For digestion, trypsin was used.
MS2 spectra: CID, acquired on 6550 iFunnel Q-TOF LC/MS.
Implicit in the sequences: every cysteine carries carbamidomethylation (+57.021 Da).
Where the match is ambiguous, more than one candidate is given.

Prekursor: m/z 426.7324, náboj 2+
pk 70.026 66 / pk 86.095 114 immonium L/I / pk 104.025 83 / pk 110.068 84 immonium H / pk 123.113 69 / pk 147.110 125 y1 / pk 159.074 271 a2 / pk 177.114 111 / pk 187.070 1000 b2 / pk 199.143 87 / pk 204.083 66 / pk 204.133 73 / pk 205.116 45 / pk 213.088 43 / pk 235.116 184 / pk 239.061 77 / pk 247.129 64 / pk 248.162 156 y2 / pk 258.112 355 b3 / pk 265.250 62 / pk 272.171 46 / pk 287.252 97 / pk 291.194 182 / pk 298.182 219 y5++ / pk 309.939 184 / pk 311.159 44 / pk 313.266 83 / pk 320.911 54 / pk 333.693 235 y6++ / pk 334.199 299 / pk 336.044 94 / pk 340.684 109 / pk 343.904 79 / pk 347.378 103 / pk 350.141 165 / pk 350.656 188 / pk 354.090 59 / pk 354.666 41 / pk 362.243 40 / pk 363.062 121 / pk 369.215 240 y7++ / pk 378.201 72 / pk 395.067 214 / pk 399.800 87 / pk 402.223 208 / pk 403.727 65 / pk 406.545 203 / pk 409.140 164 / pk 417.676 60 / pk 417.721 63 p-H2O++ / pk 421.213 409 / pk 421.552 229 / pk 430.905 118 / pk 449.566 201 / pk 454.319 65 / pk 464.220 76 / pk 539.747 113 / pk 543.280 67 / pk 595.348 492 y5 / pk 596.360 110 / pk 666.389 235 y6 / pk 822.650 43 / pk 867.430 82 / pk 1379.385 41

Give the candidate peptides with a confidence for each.
DAAPHLTK 90%

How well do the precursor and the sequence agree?
The error is +0.2 ppm relative to the theoretical m/z of 426.7323.

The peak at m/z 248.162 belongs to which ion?
The peak at m/z 248.162 is the ion y2, which here means the last 2 residues (TK), charge 1+.

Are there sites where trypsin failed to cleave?
Zero missed sites.

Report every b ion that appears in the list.
b2 and b3.